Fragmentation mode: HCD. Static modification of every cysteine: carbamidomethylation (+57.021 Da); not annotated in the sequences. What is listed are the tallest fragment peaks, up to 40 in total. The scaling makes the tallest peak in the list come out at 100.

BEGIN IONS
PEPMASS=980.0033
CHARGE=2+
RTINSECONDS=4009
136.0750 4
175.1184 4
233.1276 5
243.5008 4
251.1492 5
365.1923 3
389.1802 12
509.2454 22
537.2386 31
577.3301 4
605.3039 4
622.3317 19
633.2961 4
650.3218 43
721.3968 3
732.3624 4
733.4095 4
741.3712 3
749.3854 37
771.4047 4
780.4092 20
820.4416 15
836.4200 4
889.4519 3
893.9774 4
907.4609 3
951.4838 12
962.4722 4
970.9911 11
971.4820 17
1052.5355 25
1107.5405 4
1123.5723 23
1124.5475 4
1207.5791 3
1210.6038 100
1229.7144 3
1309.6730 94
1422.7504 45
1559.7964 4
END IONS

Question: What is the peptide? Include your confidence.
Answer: GDLNHLVSATMSGVTTSLR 0.99

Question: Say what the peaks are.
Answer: 1210.6038 is y12, 1309.6730 is y13, 1422.7504 is y14, 650.3218 is b6, 749.3854 is b7, 537.2386 is b5, 1052.5355 is y10, 1123.5723 is y11, 509.2454 is a5, 780.4092 is y15++, 622.3317 is a6, 971.4820 is prec-NH3++, 820.4416 is y8, 951.4838 is y9, 970.9911 is prec-H2O++, 251.1492 is int. HL, 577.3301 is y5, 732.3624 is b7-NH3, 836.4200 is b8, 633.2961 is b6-NH3, 771.4047 is y15-H2O++, 175.1184 is y1, 1559.7964 is y15, 733.4095 is y7, 893.9774 is y17++, 907.4609 is b9, 721.3968 is a7, 889.4519 is b9-H2O, 365.1923 is int. LNH

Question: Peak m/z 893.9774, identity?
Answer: Ion y17++ is the peak at m/z 893.9774: the last 17 residues (LNHLVSATMSGVTTSLR), charge 2+.

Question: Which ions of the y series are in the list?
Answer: y1, y5, y7, y8, y9, y10, y11, y12, y13, y14, y15 and y17.

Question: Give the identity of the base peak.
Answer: For m/z 1210.6038, the assignment is y12: the last 12 residues (SATMSGVTTSLR), charge 1+.